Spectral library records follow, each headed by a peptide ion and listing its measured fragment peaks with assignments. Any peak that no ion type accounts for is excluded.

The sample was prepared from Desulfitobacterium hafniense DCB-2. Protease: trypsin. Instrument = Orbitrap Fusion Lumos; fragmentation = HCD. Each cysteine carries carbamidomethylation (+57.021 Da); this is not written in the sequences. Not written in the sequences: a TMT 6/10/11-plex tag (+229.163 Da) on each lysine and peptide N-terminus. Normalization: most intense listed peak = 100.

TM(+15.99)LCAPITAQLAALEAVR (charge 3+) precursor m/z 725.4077
> 822.412 100 <b(5)>
> 729.431 63 <y(7)>
> 842.516 33 <y(8)>
> 751.374 33 <b(4)>
> 294.184 31 <y(5)(2+)>
> 183.151 29 <int(PI-CO)>
> 658.394 28 <y(6)>
> 758.413 25 <b(5)-CH4SO>
> 687.375 23 <b(4)-CH4SO>
> 478.258 23 <b(2)>
> 970.574 21 <y(9)>
> 175.120 21 <y(1)>
> 591.343 21 <b(3)>
> 1142.661 19 <y(11)>
> 230.172 19 <intact tag>
> 1041.612 17 <y(10)>
> 345.227 17 <y(3)>
> 312.194 16 <int(PIT)>
> 587.356 15 <y(5)>
> 794.416 15 <a(5)>
> 173.093 14 <int(TA)>
> 1032.550 14 <b(7)>
> 211.146 11 <int(PI)>
> 474.271 10 <y(4)>
> 968.553 9 <b(7)-CH4SO>
> 314.173 9 <int(ALE)>
> 365.221 7 <y(7)(2+)>
> 200.104 7 <int(AQ)>
> 256.167 7 <int(LAA)>
> 1352.799 7 <y(13)>
> 145.098 7 <int(TA-CO)>
> 953.549 6 <y(9)-NH3>
> 215.141 6 <int(IT)>
> 723.382 6 <a(4)>
> 563.348 6 <a(3)>
> 527.344 6 <b(3)-CH4SO>
> 185.130 5 <int(LA)>
> 274.189 5 <y(2)>
> 169.099 5 <int(AP)>
> 301.153 5 <int(TAQ)>
> 101.072 5 <Q immonium>
> 257.163 5 <y(2)-NH3>
> 511.292 5 <int(PITAQ)>
> 331.220 5 <b(1)>
> 1125.634 5 <y(11)-NH3>
> 296.163 4 <int(ALE-H2O)>
> 242.153 4 <int(QL)>
> 157.135 4 <int(LA-CO)>
> 385.212 4 <int(AALE)>
> 171.114 4 <int(AV)>
> 201.089 4 <int(EA)>
> 383.232 4 <int(APIT)>
> 133.044 4 <C(cam) immonium>
> 183.078 4 <int(EA-H2O)>
> 158.094 3 <y(1)-NH3>
> 1069.605 3 <b(8)-CH4SO>
Confidence: 99%

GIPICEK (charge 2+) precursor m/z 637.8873
> 230.172 100 <intact tag>
> 875.491 89 <y(5)>
> 287.194 86 <b(1)>
> 372.284 75 <a(2)>
> 400.279 57 <b(2)>
> 665.354 44 <y(3)>
> 376.279 36 <y(1)>
> 259.199 22 <a(1)>
> 505.323 15 <y(2)>
> 183.151 15 <int(IP-CO)>
> 778.438 12 <y(4)>
> 371.178 9 <int(PIC)>
> 610.417 8 <b(4)>
> 211.146 7 <int(IP)>
> 582.422 7 <a(4)>
> 487.312 6 <y(2)-H2O>
> 770.448 5 <b(5)>
> 497.333 5 <b(3)>
> 500.221 4 <int(PICE)>
> 899.492 4 <b(6)>
> 988.575 4 <y(6)>
> 742.453 4 <a(5)>
> 290.083 3 <int(CE)>
> 857.481 2 <y(5)-H2O>
> 871.496 2 <a(6)>
> 133.044 2 <C(cam) immonium>
> 438.250 2 <y(5)(2+)>
Confidence: 99%

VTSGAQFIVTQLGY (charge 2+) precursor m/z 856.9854
> 773.441 100 <b(6)>
> 920.511 80 <b(7)>
> 120.082 30 <F immonium>
> 645.382 24 <b(5)>
> 574.345 21 <b(4)>
> 1033.595 21 <b(8)>
> 230.115 18 <int(TQ)>
> 892.515 12 <a(7)>
> 230.172 10 <intact tag>
> 1132.668 9 <b(9)>
> 745.447 9 <a(6)>
> 329.242 8 <b(1)>
> 617.388 6 <a(5)>
> 430.289 6 <b(2)>
> 214.157 5 <int(QL-CO)>
> 201.125 5 <int(VT)>
> 182.083 5 <y(1)>
> 212.105 4 <int(TQ-H2O)>
> 101.072 4 <Q immonium>
> 242.151 4 <int(QL)>
> 1215.707 4 <b(10)-H2O>
Confidence: 99%